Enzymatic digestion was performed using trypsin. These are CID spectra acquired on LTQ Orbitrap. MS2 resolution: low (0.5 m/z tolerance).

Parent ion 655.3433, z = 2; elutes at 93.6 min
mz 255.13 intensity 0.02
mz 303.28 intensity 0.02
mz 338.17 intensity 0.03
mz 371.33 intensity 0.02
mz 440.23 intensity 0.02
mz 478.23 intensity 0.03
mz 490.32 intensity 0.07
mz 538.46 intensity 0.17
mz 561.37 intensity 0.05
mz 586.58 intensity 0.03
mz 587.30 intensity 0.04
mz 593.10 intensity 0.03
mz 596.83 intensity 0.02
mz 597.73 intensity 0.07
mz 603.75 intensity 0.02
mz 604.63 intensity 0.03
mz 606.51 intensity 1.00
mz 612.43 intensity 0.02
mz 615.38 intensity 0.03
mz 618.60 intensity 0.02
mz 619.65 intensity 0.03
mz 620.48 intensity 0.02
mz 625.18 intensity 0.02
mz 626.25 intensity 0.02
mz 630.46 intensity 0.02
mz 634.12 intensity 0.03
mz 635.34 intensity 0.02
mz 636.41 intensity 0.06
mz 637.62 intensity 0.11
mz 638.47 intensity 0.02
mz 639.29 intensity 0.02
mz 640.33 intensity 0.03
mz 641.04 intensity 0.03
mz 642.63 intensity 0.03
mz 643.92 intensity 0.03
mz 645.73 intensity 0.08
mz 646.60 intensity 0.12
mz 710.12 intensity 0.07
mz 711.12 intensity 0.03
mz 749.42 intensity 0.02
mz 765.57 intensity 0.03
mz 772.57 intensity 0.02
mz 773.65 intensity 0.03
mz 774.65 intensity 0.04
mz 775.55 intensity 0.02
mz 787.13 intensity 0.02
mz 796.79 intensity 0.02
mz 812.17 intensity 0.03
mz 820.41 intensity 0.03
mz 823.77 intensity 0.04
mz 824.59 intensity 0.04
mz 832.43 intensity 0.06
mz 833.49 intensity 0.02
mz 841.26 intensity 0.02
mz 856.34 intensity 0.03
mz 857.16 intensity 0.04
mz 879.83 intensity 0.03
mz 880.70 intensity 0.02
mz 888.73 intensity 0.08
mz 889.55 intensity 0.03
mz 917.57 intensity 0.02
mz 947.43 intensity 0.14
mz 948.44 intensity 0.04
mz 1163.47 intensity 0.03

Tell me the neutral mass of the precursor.
Result 1308.672 Da; calc: (m/z − 1.00728) × 2.

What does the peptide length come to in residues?
Residues: 12.

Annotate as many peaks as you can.
490.32: y4; 561.37: y5; 832.43: y8; 947.43: y9; 538.46: y10^2; 478.23: b4; 749.42: b7; 820.41: b8; 917.57: b9; 646.60: precursor-H2O^2; 833.49: y8 iso1; 948.44: y9 iso1

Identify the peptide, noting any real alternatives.
1) AYKDGDVAPFVK, 99%

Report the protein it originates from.
Protein disulfide-isomerase (KIW84_052612, A0A9D4WP68, Pisum sativum), residues 354 to 365; it is shared, with other genes numbering 3.

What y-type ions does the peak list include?
y4, y5, y8, y9 and y10.

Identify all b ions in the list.
b4, b7, b8 and b9.